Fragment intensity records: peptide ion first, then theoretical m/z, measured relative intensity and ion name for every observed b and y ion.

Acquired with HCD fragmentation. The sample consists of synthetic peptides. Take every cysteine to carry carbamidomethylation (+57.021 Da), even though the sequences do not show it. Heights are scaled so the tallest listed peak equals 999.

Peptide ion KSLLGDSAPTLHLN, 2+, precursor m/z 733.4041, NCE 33
133.061=60 y1
216.134=220 b2
246.145=90 y2
329.218=280 b3
383.204=999 y3
435.240=30 b9^2
442.302=280 b4
484.246=20 y9^2
485.764=40 b10^2
496.288=110 y4
499.324=60 b5
542.306=30 b11^2
597.336=230 y5
610.835=989 b12^2
614.351=200 b6
667.377=310 b13^2
694.388=470 y6
701.383=60 b7
765.425=90 y7
772.420=330 b8
852.457=160 y8
869.473=30 b9
967.484=70 y9
970.520=240 b10
1024.506=400 y10
1083.604=899 b11
1137.590=150 y11
1220.663=50 b12
1250.674=80 y12
1337.706=60 y13

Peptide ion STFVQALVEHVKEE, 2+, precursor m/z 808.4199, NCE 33
148.060=190 y1
189.087=285 b2
277.103=119 y2
336.155=999 b3
405.198=714 y3
435.224=428 b4
504.266=238 y4
563.282=95 b5
591.312=95 y10^2
606.325=48 b11^2
634.320=214 b6
640.846=143 y11^2
641.325=595 y5
714.380=119 y12^2
734.893=24 b13^2
747.404=95 b7
770.368=404 y6
846.472=48 b8
869.436=452 y7
982.520=571 y8
1053.557=809 y9
1112.573=95 b10
1181.616=642 y10
1211.642=71 b11
1280.684=285 y11
1427.753=95 y12

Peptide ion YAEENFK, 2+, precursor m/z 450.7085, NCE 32
147.113=100 y1
235.108=240 b2
294.181=240 y2
364.150=20 b3
408.224=260 y3
537.267=260 y4
666.309=789 y5
737.346=999 y6

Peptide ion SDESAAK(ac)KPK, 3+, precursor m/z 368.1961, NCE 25
147.113=80 y1
203.066=519 b2
244.166=310 y2
271.687=50 y4^2
307.205=220 y5^2
332.109=110 b3
342.724=290 y6^2
372.261=250 y3
386.240=719 y7^2
419.141=30 b4
450.761=809 y8^2
490.178=30 b5
508.275=999 y9^2
542.366=360 y4
613.403=490 y5
684.440=280 y6
771.472=270 y7

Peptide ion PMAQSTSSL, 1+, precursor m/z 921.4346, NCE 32
219.134=90 y2
229.101=689 b2
300.138=839 b3
306.166=50 y3
407.214=40 y4
428.196=999 b4
494.246=50 y5
515.228=360 b5
616.276=90 b6
622.304=90 y6
693.341=60 y7
703.308=70 b7
790.340=30 b8

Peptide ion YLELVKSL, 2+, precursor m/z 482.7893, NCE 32
132.102=100 y1
219.134=120 y2
277.155=549 b2
347.229=999 y3
401.258=20 y7^2
406.197=200 b3
446.297=320 y4
519.281=50 b4
559.381=260 y5
618.350=20 b5
688.424=669 y6
801.508=170 y7
833.477=20 b7

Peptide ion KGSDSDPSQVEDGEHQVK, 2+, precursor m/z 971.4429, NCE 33
147.113=20 y1
246.181=20 y2
273.156=20 b3
374.240=90 y3
388.183=200 b4
475.215=20 b5
511.299=180 y4
590.242=999 b6
676.826=30 y12^2
697.363=260 y6
774.326=20 b8
784.827=170 b15^2
812.390=100 y7
835.369=70 y15^2
848.856=400 b16^2
878.885=20 y16^2
898.390=280 b17^2
902.385=70 b9
907.395=120 y17^2
941.432=130 y8
1001.453=90 b10
1040.501=100 y9
1130.496=30 b11
1245.523=150 b12
1352.644=519 y12
1554.703=30 y14